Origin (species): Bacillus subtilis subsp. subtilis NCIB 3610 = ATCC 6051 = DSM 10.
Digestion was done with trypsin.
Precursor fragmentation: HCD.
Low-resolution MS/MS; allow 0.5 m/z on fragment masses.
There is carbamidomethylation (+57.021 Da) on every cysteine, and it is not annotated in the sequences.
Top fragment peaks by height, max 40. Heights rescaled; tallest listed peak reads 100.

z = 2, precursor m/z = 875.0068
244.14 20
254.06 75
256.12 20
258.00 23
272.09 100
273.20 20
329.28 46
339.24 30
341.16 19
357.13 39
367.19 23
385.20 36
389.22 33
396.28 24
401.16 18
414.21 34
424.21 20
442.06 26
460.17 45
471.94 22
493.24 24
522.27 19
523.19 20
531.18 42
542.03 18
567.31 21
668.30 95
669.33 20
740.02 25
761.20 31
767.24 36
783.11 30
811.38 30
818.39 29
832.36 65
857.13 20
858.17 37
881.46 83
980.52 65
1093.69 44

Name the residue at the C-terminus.
K = lysine.

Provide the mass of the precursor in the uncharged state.
From (m/z − 1.00728) × 2 we get 1747.999 Da.

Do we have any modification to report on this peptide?
No, none to report.

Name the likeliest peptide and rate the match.
* LASLGVDLVNVHAAGGKK (99%)

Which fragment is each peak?
244.14 (a3+), 254.06 (b3-H2O+), 272.09 (b3+), 367.19 (b4-H2O+), 385.20 (b4+), 389.22 (y4+), 414.21 (a5+), 424.21 (b5-H2O+), 442.06 (b5+), 460.17 (y5+), 523.19 (b6-H2O+), 531.18 (y6+), 668.30 (y7+), 669.33 (y7+ iso1), 767.24 (y8+), 783.11 (y16++), 818.39 (y17++), 881.46 (y9+), 980.52 (y10+), 1093.69 (y11+)